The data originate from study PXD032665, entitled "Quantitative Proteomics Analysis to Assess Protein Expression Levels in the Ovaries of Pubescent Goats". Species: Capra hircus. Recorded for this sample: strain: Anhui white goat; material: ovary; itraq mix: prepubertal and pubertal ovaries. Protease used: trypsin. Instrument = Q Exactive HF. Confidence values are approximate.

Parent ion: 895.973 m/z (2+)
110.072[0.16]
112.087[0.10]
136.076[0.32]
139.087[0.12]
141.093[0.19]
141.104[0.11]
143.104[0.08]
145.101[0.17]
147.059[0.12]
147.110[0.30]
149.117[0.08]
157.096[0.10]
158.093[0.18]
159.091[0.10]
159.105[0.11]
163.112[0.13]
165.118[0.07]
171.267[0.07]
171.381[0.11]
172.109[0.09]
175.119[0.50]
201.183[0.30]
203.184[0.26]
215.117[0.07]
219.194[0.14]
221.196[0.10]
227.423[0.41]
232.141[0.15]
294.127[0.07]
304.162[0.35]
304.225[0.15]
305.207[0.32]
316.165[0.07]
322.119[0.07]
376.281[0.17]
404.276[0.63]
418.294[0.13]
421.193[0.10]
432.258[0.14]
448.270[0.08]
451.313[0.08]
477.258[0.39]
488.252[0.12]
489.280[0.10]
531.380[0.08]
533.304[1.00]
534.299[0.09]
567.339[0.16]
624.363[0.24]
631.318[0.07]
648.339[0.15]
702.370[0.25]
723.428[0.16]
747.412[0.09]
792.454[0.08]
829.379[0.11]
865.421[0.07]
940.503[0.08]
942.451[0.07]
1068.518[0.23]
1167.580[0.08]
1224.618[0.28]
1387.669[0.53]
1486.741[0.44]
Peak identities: 175.119 [y1], 232.141 [y2], 432.258 [y4], 533.304 [y5], 648.339 [y6], 747.412 [y7], 1068.518 [y9], 1167.580 [y10], 1224.618 [y11], 1387.669 [y12], 404.276 [b1], 567.339 [b2], 624.363 [b3], 723.428 [b4], 158.093 [y1-NH3], 215.117 [y2-NH3], 376.281 [a1], 157.096 [internal-GV], 294.127 [internal-C[Propionamide]F-CO], 322.119 [internal-C[Propionamide]F], 421.193 [internal-VC[Propionamide]F], 112.087 [imm R-NH3], 136.076 [imm Y]
Best match: [iTRAQ8plex]-VYGVC[Propionamide]FVDTSLGR 0.70
Neutral mass: 1789.931 Da